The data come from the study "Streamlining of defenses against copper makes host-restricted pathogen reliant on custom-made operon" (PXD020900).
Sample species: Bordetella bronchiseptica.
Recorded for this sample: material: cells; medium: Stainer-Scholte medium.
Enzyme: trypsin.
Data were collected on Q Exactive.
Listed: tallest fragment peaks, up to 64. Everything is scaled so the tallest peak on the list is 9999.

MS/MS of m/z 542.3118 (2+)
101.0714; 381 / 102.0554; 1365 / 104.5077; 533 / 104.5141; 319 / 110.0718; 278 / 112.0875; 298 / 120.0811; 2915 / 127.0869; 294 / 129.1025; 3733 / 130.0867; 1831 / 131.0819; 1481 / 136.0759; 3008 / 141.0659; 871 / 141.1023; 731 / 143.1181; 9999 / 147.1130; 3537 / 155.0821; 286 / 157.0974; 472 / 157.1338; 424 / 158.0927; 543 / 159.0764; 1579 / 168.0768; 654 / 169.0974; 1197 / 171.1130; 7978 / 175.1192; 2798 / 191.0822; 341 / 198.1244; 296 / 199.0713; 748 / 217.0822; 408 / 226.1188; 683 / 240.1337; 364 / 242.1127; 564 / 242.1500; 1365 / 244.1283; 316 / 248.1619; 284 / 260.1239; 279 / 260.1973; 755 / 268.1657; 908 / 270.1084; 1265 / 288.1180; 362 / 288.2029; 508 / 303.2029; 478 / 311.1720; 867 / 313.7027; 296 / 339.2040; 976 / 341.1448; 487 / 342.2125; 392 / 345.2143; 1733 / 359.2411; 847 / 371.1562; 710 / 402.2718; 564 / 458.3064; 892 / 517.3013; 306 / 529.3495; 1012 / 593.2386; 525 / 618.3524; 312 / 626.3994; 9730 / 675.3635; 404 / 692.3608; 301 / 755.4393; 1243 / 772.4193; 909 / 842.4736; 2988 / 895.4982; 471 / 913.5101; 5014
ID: AVASEPAVAIR 99%
Elemental formula: C47H82N14O15 | Theoretical neutral mass: 1082.6084 Da | Explained intensity: 67% | Backbone bonds with an ion: 9 of 10 | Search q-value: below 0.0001 | From protein: DNA mismatch repair protein MutS (mutS, Q7WLT5) | Residues: 423-433 | Protein's organism: Bordetella bronchiseptica | Measured neutral mass: 1082.609 Da | Residues whose order the peaks leave open: A1-V2
Fragment ions:
- a2, 143.12
- y6, 626.40
- b2, 171.11
- y9, 913.51
- y8, 842.47
- y1, 175.12
- AS internal, 159.08
- AS-CO internal, 131.08
- E immonium, 102.06
- b3, 242.15
- ASE-H2O internal, 270.11
- y7, 755.44
- PA internal, 169.10
- y5, 529.35
- PAVA internal, 339.20
- PAV internal, 268.17
- y4, 458.31
- AS-H2O internal, 141.07
- b4-H2O, 311.17
- y3, 359.24
- SE-H2O internal, 199.07
- PA-CO internal, 141.10
- y1-NH3, 158.09
- y2, 288.20
- y9-H2O, 895.50
- SE internal, 217.08
- y3-NH3, 342.21
- ASE internal, 288.12
- R-NH3 immonium, 112.09
- y6^2, 313.70